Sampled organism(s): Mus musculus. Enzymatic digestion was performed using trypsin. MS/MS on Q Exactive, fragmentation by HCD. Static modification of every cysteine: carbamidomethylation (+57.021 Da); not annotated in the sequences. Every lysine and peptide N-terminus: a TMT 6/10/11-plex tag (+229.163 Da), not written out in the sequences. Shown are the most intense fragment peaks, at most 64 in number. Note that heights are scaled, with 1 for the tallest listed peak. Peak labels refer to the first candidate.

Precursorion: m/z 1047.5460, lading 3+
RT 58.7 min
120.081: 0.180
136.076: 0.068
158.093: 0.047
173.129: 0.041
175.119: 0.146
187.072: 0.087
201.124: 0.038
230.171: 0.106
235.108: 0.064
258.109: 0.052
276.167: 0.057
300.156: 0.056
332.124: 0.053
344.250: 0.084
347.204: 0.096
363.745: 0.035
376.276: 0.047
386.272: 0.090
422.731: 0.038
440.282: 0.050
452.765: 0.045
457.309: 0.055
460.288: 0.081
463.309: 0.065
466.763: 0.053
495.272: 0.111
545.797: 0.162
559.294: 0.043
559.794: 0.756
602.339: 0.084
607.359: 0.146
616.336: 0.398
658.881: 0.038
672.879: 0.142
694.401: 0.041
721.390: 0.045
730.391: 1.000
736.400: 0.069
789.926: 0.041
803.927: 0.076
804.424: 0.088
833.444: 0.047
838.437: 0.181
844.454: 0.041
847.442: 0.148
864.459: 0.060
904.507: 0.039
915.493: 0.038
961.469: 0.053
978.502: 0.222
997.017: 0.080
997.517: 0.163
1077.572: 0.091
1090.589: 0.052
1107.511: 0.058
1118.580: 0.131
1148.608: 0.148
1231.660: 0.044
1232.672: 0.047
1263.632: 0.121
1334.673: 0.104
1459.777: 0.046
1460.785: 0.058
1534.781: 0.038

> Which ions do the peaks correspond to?
m/z 730.391: b12²⁺
m/z 559.794: b9²⁺
m/z 616.336: b10²⁺
m/z 978.502: y8
m/z 838.437: b14-H2O²⁺
m/z 120.081: Imm-F
m/z 997.517: b17²⁺ M+1
m/z 847.442: b14²⁺
m/z 1148.608: y10
m/z 607.359: y5
m/z 175.119: y1
m/z 672.879: b11²⁺
m/z 1118.580: b9
m/z 1263.632: y11
m/z 495.272: b8²⁺
m/z 230.171: intact tag
m/z 1334.673: y12
m/z 347.204: y3
m/z 1077.572: y9
m/z 386.272: b1
m/z 804.424: b13²⁺ M+1
m/z 187.072: int. GE
m/z 460.288: y4
m/z 997.017: b17²⁺
m/z 803.927: b13²⁺
m/z 736.400: y6
m/z 136.076: Imm-Y
m/z 235.108: int. FS
m/z 864.459: y7
m/z 1460.785: b12 M+1
m/z 276.167: y2
m/z 300.156: int. GEL
m/z 457.309: b2
m/z 466.763: b7²⁺
m/z 961.469: y8-NH3
m/z 1090.589: a9
m/z 258.109: int. QE
m/z 440.282: b2-NH3
m/z 158.093: y1-NH3
m/z 1232.672: b10 M+1
m/z 1459.777: b12
m/z 721.390: b12-H2O²⁺
m/z 1231.660: b10
m/z 173.129: int. SL-CO
m/z 844.454: b6-NH3
m/z 201.124: int. SL
m/z 422.731: b6-NH3²⁺
m/z 915.493: b7-NH3
m/z 1534.781: y14

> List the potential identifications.
1) RAPSYGAGELLDFSLADAVNQEFLATR | 0.99